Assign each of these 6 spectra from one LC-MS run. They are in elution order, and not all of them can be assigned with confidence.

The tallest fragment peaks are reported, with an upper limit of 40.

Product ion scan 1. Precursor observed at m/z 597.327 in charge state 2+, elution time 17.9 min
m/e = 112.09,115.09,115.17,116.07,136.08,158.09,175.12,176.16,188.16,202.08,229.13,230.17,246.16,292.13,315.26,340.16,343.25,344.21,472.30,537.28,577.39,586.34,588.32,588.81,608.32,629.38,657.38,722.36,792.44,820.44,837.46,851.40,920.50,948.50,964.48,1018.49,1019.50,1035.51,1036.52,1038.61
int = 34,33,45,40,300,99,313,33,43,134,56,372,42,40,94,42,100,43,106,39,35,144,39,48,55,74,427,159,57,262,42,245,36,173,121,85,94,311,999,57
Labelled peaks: 112.09 [immonium R-NH3]; 136.08 [immonium Y]; 158.09 [y1-NH3]; 175.12 [y1]; 229.13 [y2-NH3]; 230.17 [tag ion]; 246.16 [y2]; 292.13 [internal YQ]; 315.26 [a1]; 343.25 [b1]; 472.30 [b2]; 537.28 [y4]; 586.34 [b3]; 608.32 [y5]; 629.38 [a4]; 657.38 [b4]; 722.36 [y6]; 792.44 [a5]; 820.44 [b5]; 851.40 [y7]; 920.50 [a6]; 948.50 [b6]
Putative peptide: [+229.1629]-IENAYQAR
Confidence: 99%
Other possibilities: n/a
PTMs: a TMT 6/10/11-plex tag on the N-terminus; Chemical formula: C49[13C]4H85N14[15N]O16; Backbone bonds with an ion: 7 of 7

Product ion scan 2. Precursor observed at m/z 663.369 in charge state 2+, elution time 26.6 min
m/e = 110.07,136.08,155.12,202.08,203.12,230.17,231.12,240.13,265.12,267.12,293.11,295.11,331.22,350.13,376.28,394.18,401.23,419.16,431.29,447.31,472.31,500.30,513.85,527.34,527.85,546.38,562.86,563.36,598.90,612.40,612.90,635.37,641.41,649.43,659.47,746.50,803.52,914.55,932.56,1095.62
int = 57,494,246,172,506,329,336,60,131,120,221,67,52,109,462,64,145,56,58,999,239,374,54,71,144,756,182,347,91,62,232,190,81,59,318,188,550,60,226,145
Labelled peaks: 136.08 [immonium Y]; 203.12 [a2]; 230.17 [tag ion]; 231.12 [b2]; 265.12 [internal YE-CO]; 267.12 [internal MY-CO]; 293.11 [internal YE]; 295.11 [internal MY]; 350.13 [internal YEG]; 376.28 [y1]; 394.18 [b3]; 447.31 [y2]; 546.38 [y3]; 659.47 [y4]; 746.50 [y5]; 803.52 [y6]; 914.55 [y7-H2O]; 932.56 [y7]; 1095.62 [y8]
Putative peptide: VMYEGSLVAK[+229.1629]
Confidence: 99%
Other possibilities: n/a
PTMs: a TMT 6/10/11-plex tag on K10; Chemical formula: C57[13C]4H101N12[15N]O17S; Backbone bonds with an ion: 8 of 9

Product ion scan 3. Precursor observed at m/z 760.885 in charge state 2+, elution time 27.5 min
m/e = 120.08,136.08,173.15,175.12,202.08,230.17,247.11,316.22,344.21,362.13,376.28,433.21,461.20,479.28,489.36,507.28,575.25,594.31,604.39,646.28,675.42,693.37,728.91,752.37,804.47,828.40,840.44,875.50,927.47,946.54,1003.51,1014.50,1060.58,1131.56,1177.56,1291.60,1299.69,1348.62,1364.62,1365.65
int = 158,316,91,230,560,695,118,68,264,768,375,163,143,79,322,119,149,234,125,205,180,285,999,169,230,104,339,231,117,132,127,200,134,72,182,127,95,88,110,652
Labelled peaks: 120.08 [immonium F]; 136.08 [immonium Y]; 175.12 [y1]; 230.17 [tag ion]; 316.22 [a1]; 344.21 [b1]; 479.28 [a2]; 507.28 [b2]; 594.31 [b3]; 693.37 [b4]; 752.37 [prec-NH3++]; 828.40 [y6]; 840.44 [b5]; 927.47 [y7]; 1003.51 [b6]; 1014.50 [y8]; 1131.56 [b7]; 1177.56 [y9]
Putative peptide: [+229.1629]-NYSVFYQNTR
Confidence: 99%
Other possibilities: n/a
PTMs: a TMT 6/10/11-plex tag on the N-terminus; Chemical formula: C66[13C]4H102N17[15N]O20; Backbone bonds with an ion: 8 of 9

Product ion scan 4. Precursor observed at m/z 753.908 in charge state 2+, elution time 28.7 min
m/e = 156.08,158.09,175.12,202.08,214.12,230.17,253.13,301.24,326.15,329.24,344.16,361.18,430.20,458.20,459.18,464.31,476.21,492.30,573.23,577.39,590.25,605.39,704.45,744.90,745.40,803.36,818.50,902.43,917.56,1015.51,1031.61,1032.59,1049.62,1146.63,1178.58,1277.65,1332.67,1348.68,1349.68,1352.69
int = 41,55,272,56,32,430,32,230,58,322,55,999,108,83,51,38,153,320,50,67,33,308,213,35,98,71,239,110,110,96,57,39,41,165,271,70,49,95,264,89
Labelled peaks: 158.09 [y1-NH3]; 175.12 [y1]; 214.12 [internal VN]; 230.17 [tag ion]; 301.24 [a1]; 329.24 [b1]; 344.16 [y3-NH3]; 361.18 [y3]; 458.20 [y4-H2O]; 459.18 [y4-NH3]; 464.31 [a2]; 476.21 [y4]; 492.30 [b2]; 573.23 [y5-NH3]; 577.39 [a3]; 590.25 [y5]; 605.39 [b3]; 704.45 [b4]; 744.90 [prec-H2O++]; 745.40 [prec-NH3++]; 803.36 [y7]; 818.50 [b5]; 902.43 [y8]; 917.56 [b6]; 1015.51 [y9]; 1031.61 [b7]; 1146.63 [b8]; 1178.58 [y10]
Putative peptide: [+229.1629]-VYIVNVNN[+0.9840]GER
Confidence: 99%
Other possibilities: n/a
PTMs: a TMT 6/10/11-plex tag on the N-terminus and deamidation on N8; Chemical formula: C63[13C]4H108N17[15N]O21; Backbone bonds with an ion: 9 of 10

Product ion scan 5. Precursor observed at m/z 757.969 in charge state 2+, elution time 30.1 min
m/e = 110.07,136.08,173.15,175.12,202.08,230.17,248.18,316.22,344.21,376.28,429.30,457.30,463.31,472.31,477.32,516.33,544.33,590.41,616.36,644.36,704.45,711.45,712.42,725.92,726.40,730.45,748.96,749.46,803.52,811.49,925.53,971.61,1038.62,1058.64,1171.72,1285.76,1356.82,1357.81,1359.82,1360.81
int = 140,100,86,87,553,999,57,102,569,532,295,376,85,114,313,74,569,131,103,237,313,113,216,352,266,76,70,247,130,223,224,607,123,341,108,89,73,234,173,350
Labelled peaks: 230.17 [tag ion]; 316.22 [a1]; 344.21 [b1]; 376.28 [y1]; 429.30 [a2]; 457.30 [b2]; 477.32 [y2]; 516.33 [a3]; 544.33 [b3]; 590.41 [y3]; 704.45 [y4]; 712.42 [b5]; 748.96 [prec-H2O++]; 749.46 [prec-NH3++]; 803.52 [y5]; 811.49 [b6]; 925.53 [b7]; 971.61 [y7]; 1038.62 [b8]; 1058.64 [y8]; 1171.72 [y9]
Putative peptide: [+229.1629]-NISPAVNITK[+229.1629]
Confidence: 95%
Other possibilities: n/a
PTMs: a TMT 6/10/11-plex tag on the N-terminus and a TMT 6/10/11-plex tag on K10; Chemical formula: C62[13C]8H121N15[15N]2O19; Backbone bonds with an ion: 8 of 9

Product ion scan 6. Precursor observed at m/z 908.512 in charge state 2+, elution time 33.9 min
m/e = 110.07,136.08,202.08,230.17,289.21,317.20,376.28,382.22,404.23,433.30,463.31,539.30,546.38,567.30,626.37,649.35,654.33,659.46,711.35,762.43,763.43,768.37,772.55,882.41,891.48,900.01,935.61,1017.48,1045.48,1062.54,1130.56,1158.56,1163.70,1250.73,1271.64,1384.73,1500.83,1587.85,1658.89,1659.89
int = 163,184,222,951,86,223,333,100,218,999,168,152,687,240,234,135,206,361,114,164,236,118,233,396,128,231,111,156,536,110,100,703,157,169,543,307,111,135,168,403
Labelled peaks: 110.07 [immonium H]; 230.17 [tag ion]; 376.28 [y1]; 433.30 [y2]
Putative peptide: [+229.1629]-HEMLDLVTVDGK[+229.1629] via the M+1 peak
Confidence: 30%
Other possibilities: [+229.1629]-DNLLGDGENIIGK[+229.1629], probability 10%

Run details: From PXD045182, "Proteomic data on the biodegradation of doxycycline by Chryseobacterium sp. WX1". The sample under study is from Chryseobacterium sp. P567. Recorded for this sample: strain: WX1; material: cells; time: 24 h; medium: doxycycline degradation medium. Cleaved with trypsin. Recorded with HCD fragmentation (instrument: Orbitrap Exploris 480).